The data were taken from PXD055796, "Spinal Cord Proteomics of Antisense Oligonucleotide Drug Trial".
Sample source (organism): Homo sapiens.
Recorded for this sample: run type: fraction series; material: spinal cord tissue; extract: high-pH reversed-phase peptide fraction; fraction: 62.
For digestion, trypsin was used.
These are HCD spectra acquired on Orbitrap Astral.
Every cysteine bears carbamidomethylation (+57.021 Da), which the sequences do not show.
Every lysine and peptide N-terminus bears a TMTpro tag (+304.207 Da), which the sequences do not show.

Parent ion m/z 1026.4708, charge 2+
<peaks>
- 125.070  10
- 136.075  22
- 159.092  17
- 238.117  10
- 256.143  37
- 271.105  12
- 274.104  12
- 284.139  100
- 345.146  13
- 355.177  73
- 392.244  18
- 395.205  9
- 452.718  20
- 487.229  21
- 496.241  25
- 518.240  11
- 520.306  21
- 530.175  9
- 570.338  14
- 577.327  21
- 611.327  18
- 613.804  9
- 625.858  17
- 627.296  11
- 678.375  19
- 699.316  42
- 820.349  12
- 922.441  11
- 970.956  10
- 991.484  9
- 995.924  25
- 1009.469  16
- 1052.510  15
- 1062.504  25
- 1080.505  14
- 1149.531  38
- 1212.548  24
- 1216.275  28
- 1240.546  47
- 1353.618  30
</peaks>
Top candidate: SGAGTEDSACIPWAYY
Confidence in the match: 0.99
PTMs: only the fixed ones | Calculated mass: 2050.9267 Da | Backbone bonds with an ion: 10 of 15 | Source protein: Ceruloplasmin (CP, P00450) | Protein's organism: Homo sapiens
Matched peaks:
y2+ +YY: 345.146
y5+ +PWA: 699.316
b1+ +S: 392.244
b3+ +GA: 520.306
b4+ +G: 577.327
b5+ +T: 678.375
b7+ +ED: 922.441
b8+ +S: 1009.469
b9+ +A: 1080.505
b10+ +C: 1240.546
b11+ +I: 1353.618
b8-H2O+: 991.484
b9-H2O+: 1062.504
a10+: 1212.548
int(DSA): 274.104
int(PWA): 355.177
int(PWAY): 518.240
Y immonium: 136.075
W immonium: 159.092